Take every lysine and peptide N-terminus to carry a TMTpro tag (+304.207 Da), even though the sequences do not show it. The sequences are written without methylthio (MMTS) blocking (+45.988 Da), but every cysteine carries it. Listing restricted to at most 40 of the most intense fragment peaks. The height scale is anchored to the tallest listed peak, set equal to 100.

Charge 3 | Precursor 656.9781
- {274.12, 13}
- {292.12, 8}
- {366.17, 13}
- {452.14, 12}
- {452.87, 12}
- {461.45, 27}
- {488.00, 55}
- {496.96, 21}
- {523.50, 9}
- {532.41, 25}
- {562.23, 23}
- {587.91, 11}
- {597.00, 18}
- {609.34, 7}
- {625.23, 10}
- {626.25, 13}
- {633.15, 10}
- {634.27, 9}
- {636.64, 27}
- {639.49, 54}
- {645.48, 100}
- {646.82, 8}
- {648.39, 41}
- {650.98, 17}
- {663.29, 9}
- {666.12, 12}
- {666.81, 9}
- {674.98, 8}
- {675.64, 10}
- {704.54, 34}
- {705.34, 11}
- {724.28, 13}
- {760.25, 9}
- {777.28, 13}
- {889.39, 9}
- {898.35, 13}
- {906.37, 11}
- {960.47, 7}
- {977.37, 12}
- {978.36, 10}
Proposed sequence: EQGSNTAAENTGSNER (prob. 90%)
PTMs: only the fixed ones; Molecular formula: C70[13C]7H126N24[15N]2O34; Monoisotopic mass: 1967.9105 Da; Matched intensity: 30%; Backbone bonds with an ion: 6 of 15; Neutral mass: 1967.912 Da; Order taken from the database: E1-G3, S4-A7, T11-E15
Assigned peaks: 532.41 b8^2, 562.23 y5 or b2, 587.91 b9-H2O^2, 597.00 b9^2, 650.98 p-H2O^3, 663.29 y6, 666.81 y13-H2O^2, 675.64 y13^2, 704.54 y14^2 or b11^2, 760.25 y7-NH3, 777.28 y7, 898.35 b15^2, 906.37 y8, 960.47 y9-NH3, 977.37 y9

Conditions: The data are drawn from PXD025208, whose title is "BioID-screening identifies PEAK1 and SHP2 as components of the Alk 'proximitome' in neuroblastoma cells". The sample under study is from Homo sapiens. Recorded for this sample: strain: neuroblastoma cell line expressing inducible ALK-BirA*; material: cells; extract: streptavidin pull-down of biotinylated proteins. The digest was prepared with trypsin. Fragmentation was carried out by CID, with Orbitrap Fusion Lumos as the instrument. The fragment scans are low resolution (about ±0.5 m/z).